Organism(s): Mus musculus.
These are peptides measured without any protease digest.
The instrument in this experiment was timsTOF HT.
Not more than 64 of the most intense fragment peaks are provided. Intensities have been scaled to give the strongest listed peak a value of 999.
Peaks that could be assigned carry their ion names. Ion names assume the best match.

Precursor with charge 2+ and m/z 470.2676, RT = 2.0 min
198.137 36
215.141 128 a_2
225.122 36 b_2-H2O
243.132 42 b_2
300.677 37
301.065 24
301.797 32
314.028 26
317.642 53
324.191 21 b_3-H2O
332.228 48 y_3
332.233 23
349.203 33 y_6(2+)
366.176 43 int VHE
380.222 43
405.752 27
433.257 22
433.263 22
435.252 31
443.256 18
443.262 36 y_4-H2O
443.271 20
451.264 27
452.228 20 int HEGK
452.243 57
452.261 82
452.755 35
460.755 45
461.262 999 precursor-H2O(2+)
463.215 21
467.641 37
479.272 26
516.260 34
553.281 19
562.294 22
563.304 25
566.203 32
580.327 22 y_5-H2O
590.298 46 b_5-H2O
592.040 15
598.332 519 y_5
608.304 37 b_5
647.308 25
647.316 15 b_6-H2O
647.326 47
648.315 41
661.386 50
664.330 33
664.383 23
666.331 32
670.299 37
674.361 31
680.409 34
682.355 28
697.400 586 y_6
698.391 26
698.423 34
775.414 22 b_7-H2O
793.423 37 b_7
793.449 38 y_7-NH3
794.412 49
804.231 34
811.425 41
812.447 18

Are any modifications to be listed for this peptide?
Modifications to report: none.

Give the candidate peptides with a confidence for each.
EIVHEGKK 98%

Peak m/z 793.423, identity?
Peak at m/z 793.423, assigned b_7: the first 7 residues (EIVHEGK), charge 1+.

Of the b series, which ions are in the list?
b2, b5 and b7.